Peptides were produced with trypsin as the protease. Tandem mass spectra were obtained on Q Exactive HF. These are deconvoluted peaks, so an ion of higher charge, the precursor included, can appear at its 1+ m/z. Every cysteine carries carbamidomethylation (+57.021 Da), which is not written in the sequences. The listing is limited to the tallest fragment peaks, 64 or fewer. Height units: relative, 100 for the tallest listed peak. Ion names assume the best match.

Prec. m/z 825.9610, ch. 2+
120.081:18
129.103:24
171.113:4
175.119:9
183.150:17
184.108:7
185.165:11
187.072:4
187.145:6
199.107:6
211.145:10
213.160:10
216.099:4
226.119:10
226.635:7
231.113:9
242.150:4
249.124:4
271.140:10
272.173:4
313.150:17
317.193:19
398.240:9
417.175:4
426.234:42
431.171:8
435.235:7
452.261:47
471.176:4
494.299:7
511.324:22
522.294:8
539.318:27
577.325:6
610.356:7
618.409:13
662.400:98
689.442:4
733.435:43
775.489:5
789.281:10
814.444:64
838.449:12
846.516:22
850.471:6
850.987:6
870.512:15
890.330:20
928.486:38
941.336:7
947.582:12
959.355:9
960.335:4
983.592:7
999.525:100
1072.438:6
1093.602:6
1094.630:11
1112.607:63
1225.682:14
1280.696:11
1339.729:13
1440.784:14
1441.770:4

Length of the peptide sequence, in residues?
Residue count: 16.

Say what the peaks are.
175.119 = y1; 317.193 = y3; 814.444 = y8; 928.486 = y9; 999.525 = y10; 1112.607 = y11; 1225.682 = y12; 1339.729 = y13; 1440.784 = y14; 211.145 = b2; 426.234 = b4; 539.318 = b5; 522.294 = b5-NH3; 183.150 = a2; 398.240 = a4; 511.324 = a5; 171.113 = int PT-CO; 187.072 = int DA; 199.107 = int PT; 216.099 = int TN; 313.150 = int PTN; 610.356 = int PTNLIA

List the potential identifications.
LPTNLIANPSVVDAAR
Certainty: 0.99

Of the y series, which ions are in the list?
y1, y3, y8, y9, y10, y11, y12, y13 and y14.